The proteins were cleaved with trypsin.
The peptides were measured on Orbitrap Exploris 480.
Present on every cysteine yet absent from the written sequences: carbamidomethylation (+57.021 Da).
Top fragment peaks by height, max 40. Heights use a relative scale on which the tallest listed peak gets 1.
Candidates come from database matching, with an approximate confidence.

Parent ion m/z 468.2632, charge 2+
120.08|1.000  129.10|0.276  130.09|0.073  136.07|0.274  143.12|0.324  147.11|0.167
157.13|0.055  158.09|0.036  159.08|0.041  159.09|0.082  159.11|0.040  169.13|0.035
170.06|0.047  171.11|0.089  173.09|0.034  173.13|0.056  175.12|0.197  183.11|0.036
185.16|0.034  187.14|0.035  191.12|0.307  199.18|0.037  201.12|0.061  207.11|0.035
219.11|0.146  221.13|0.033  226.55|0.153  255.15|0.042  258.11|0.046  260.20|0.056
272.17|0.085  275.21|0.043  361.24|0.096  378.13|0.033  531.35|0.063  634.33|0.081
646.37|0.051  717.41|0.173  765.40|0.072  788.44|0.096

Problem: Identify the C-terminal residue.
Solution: Lysine, K.

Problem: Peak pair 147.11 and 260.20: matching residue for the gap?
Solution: The peaks are 113.09 apart, matching leucine or isoleucine (L/I) with residue mass 113.08.

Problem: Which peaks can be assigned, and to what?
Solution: {"147.11": "y1", "260.20": "y2", "361.24": "y3", "531.35": "y5", "646.37": "y6", "717.41": "y7", "788.44": "y8", "219.11": "b2", "129.10": "y1-H2O", "130.09": "y1-NH3", "191.12": "a2", "143.12": "int(AV-CO)", "171.11": "int(AV)", "173.13": "int(VT-CO)", "183.11": "int(VT-H2O)", "201.12": "int(VT)", "258.11": "int(AAD)", "120.08": "imm F"}

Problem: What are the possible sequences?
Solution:
#1 FAADAVTLK (prob. 0.99)

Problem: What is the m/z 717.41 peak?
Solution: At m/z 717.41: y7, corresponding to the last 7 residues (ADAVTLK), charge 1+.

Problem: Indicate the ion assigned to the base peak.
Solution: At m/z 120.08: imm F, corresponding to the immonium ion of phenylalanine.

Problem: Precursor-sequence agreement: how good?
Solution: Theoretical m/z 468.2635; mass error -0.6 ppm.

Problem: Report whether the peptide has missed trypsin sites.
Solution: No site was missed.